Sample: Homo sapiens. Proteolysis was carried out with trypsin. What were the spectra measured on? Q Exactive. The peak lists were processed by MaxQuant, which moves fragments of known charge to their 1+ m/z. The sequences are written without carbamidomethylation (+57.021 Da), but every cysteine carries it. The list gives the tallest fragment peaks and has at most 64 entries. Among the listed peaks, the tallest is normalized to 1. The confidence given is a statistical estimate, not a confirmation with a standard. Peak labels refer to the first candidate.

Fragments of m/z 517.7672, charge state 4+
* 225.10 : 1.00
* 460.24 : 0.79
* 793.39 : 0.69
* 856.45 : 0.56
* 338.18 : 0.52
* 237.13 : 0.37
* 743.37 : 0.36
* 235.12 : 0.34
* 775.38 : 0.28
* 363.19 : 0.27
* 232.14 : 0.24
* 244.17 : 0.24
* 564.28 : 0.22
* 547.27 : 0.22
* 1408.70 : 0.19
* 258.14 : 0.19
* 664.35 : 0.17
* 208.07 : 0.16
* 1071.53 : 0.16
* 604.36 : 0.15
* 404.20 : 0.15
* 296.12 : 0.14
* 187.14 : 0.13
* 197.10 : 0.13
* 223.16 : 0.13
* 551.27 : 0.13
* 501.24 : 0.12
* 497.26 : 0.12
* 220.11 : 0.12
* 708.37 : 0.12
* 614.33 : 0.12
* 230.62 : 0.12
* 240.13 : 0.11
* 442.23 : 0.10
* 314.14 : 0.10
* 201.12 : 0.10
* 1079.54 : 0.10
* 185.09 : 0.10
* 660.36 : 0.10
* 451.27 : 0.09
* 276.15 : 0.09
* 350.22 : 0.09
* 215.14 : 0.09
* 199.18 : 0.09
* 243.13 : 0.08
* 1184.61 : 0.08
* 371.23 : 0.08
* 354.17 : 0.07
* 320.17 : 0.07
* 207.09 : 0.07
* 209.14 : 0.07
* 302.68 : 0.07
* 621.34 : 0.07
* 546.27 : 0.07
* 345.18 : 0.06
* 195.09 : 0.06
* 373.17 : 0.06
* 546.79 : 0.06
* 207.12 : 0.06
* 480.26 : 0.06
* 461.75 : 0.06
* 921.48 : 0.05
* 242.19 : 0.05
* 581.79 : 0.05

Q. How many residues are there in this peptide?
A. Length: 18 residues.

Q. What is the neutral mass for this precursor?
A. Taking the proton mass 1.00728 off the m/z and then multiplying by 4 gives 2067.040 Da.

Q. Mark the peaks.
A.
* 185.09 = int(SP)
* 187.14 = int(TL-CO)
* 197.10 = a2
* 201.12 = int(LS)
* 207.09 = b2-H2O
* 207.12 = int(HP-CO)
* 215.14 = int(TL)
* 225.10 = b2
* 230.62 = y4²⁺
* 235.12 = int(HP)
* 243.13 = int(LE)
* 258.14 = y2-H2O
* 276.15 = y2
* 296.12 = int(PSE-H2O)
* 314.14 = int(PSE)
* 320.17 = b3-H2O
* 338.18 = b3
* 345.18 = y3-H2O
* 363.19 = y3
* 442.23 = y4-H2O
* 451.27 = b4
* 460.24 = y4
* 547.27 = y5
* 564.28 = int(PHTLD)
* 581.79 = b10-H2O²⁺
* 660.36 = y6
* 708.37 = b6
* 775.38 = y7
* 1079.54 = b9
* 1408.70 = b12

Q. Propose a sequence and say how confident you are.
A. SHILEQHPHTLDLSPSEK
Match probability: 99%